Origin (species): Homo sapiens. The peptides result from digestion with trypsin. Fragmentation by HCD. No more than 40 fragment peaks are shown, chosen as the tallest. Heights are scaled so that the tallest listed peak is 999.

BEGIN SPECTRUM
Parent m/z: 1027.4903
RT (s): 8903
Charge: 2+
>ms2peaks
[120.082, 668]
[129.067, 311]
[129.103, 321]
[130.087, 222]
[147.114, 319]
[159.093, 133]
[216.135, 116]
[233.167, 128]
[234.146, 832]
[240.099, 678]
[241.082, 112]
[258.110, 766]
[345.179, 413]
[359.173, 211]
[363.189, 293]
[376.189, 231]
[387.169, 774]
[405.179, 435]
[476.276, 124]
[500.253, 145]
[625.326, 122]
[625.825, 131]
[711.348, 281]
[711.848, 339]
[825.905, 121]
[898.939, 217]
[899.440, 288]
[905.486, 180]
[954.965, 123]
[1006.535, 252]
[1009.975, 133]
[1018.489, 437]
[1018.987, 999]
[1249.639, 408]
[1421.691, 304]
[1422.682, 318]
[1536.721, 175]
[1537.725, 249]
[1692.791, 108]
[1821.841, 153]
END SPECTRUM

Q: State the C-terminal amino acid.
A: Lysine (K)

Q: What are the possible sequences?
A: EQFLDGDGWTSRWIESK
Confidence: high, 99%

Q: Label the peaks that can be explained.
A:
ion	m/z
precursor-H2O++ isotope	1018.987
y2	234.146
b3-H2O	387.169
b2	258.110
b2-H2O	240.099
imm(F)	120.082
precursor-H2O++	1018.489
b3	405.179
y3-H2O	345.179
y10	1249.639
y12++ isotope	711.848
y1-H2O	129.103
y1	147.114
y12	1421.691
y3	363.189
y15++ isotope	899.440
y12++	711.348
y8	1006.535
y13 isotope	1537.725
internal-FLD	376.189
y1-NH3	130.087
y15++	898.939
y7	905.486
y13	1536.721
b4-H2O	500.253
imm(W)	159.093
y10++ isotope	625.825
y4	476.276
y10++	625.326
y2-H2O	216.135
b2-NH3	241.082

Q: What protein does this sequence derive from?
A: Calreticulin (CALR, P27797), residues 25 to 41.

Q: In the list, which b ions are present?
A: b2 and b3.